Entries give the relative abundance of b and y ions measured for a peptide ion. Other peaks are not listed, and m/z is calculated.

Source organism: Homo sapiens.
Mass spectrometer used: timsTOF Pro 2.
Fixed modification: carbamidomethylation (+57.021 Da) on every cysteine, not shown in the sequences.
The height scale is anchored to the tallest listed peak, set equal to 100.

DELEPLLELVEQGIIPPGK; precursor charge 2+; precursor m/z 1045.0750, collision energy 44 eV
245.077 8 b(2)
301.187 15 y(3)
358.161 34 b(3)
398.240 100 y(4)
487.203 32 b(4)
511.324 14 y(5)
624.408 4 y(6)
681.429 20 y(7)
697.340 4 b(6)
809.488 12 y(8)
810.424 14 b(7)
938.531 8 y(9)
939.467 19 b(8)
1037.599 12 y(10)
1052.551 8 b(9)
1150.683 13 y(11)
1151.619 3 b(10)
1279.726 10 y(12)
1280.662 7 b(11)

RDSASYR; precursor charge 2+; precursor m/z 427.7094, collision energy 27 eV
272.135 66 b(2)
338.182 58 y(2)
359.167 45 b(3)
425.214 30 y(3)
430.204 50 b(4)
496.251 89 y(4)
517.237 100 b(5)
583.283 86 y(5)
680.300 29 b(6)
698.310 61 y(6)

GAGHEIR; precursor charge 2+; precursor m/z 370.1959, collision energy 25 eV
288.203 62 y(2)
323.146 29 b(4)
417.246 100 y(3)
554.305 56 y(4)
611.326 73 y(5)
682.363 12 y(6)

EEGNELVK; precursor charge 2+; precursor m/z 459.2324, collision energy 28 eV
246.181 43 y(2)
359.265 22 y(3)
430.157 33 b(4)
488.308 76 y(4)
559.199 6 b(5)
602.351 44 y(5)
659.372 100 y(6)
672.284 15 b(6)
788.415 22 y(7)

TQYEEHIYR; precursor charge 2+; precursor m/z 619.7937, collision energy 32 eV
230.114 41 b(2)
338.182 40 y(2)
393.177 48 b(3)
451.266 39 y(3)
522.219 48 b(4)
588.325 100 y(4)
717.368 74 y(5)
788.321 40 b(6)
846.410 26 y(6)
901.405 48 b(7)
1009.474 41 y(7)